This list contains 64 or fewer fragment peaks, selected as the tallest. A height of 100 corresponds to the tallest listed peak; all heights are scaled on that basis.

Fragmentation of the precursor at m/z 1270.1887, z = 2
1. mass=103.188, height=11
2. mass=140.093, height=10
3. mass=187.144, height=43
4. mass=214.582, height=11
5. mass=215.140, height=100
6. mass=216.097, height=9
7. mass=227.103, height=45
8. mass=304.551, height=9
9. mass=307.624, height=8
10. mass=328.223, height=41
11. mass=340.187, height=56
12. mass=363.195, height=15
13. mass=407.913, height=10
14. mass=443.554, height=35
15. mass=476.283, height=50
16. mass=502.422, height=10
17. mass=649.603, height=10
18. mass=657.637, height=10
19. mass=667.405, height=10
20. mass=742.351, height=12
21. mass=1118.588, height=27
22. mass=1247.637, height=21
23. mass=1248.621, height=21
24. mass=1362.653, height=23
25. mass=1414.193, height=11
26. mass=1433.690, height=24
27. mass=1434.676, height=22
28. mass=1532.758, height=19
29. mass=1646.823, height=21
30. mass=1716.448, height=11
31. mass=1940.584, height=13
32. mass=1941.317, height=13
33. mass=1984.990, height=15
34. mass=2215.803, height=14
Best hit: TLILNPELIVADEPVSMIDLSTR (likely) / TLILNPEIIVADEPVSMIDLSTR (long shot)
Assigned peaks (top candidate): 187.144 a(2); 215.140 b(2); 227.103 int PE; 328.223 b(3); 340.187 int PEL; 363.195 y(3); 476.283 y(4); 1118.588 y(10); 1247.637 y(11); 1362.653 y(12); 1433.690 y(13); 1532.758 y(14)

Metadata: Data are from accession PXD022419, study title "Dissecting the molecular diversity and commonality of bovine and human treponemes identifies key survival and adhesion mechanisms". Experimental condition: material: cell pellet. The peptides result from digestion with trypsin. Measurements were performed with Q Exactive as the instrument.